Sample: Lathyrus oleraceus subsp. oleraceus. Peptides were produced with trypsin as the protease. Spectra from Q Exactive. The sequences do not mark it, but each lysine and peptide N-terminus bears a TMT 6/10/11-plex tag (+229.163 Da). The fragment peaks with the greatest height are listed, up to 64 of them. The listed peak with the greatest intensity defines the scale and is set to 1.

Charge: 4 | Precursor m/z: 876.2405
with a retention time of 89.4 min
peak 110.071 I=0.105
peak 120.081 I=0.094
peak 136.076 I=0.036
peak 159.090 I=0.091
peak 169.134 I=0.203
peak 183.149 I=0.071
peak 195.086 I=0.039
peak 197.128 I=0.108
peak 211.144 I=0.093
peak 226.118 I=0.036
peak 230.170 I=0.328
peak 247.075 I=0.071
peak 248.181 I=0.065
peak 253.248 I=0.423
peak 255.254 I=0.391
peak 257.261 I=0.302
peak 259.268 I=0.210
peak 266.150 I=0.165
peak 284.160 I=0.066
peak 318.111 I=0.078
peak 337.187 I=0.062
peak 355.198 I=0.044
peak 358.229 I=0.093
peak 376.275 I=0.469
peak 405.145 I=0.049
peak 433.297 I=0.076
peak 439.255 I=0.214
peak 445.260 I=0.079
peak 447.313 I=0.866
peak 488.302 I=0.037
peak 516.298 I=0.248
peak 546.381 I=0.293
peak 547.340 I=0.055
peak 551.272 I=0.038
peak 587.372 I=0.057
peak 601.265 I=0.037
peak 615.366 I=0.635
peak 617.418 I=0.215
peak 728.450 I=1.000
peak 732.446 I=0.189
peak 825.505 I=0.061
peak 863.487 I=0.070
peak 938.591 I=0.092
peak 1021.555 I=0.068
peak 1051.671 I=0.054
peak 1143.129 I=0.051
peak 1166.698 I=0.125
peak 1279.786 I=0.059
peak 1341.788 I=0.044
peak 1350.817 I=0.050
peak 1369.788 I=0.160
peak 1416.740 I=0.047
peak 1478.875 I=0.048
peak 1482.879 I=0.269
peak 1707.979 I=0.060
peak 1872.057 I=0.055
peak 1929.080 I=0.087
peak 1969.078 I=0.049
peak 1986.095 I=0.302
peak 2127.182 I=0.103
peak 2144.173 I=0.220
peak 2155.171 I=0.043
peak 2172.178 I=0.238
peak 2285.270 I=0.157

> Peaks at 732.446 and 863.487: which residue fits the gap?
Difference 131.041, in line with methionine (M) (residue mass 131.040).

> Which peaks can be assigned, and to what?
m/z 376.275: y1
m/z 447.313: y2
m/z 546.381: y3
m/z 617.418: y4
m/z 732.446: y5
m/z 863.487: y6
m/z 1021.555: y8
m/z 358.229: b1
m/z 445.260: b2
m/z 516.298: b3
m/z 615.366: b4
m/z 728.450: b5
m/z 825.505: b6
m/z 938.591: b7
m/z 1051.671: b8
m/z 1166.698: b9
m/z 1279.786: b10
m/z 1350.817: b11
m/z 1478.875: b12
m/z 1872.057: b15
m/z 1929.080: b16
m/z 1986.095: b17
m/z 2172.178: b18
m/z 2285.270: b19
m/z 1143.129: b19++
m/z 1969.078: b17-NH3
m/z 488.302: a3
m/z 587.372: a4
m/z 2144.173: a18
m/z 169.134: internal PV-CO
m/z 183.149: internal IP-CO
m/z 195.086: internal HG
m/z 197.128: internal PV
m/z 211.144: internal IP
m/z 247.075: internal MD
m/z 266.150: internal PVS-H2O
m/z 284.160: internal PVS
m/z 318.111: internal AMD
m/z 355.198: internal PVSA
m/z 405.145: internal SAMD
m/z 439.255: internal PLLD
m/z 601.265: internal PVSAMD
m/z 110.071: Imm-H
m/z 159.090: Imm-W
m/z 230.170: cleaved tag

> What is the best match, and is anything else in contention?
QSAVIPLLDLAQQQHGGWLPVSAMDAVAK
Estimated confidence: firm, 99%

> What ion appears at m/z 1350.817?
mz=1350.817; ion=b11; description=the first 11 residues (QSAVIPLLDLA), charge 1+

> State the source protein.
NADH dehydrogenase [ubiquinone] flavoprotein 2, mitochondrial (KIW84_058339, A0A9D5ANX6, Pisum sativum), residues 113 to 141 (other genes whose proteins hold it: 5).

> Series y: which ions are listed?
y1, y2, y3, y4, y5, y6 and y8.

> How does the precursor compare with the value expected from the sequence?
That is an error of +3.1 ppm, since the calculated m/z is 876.2378.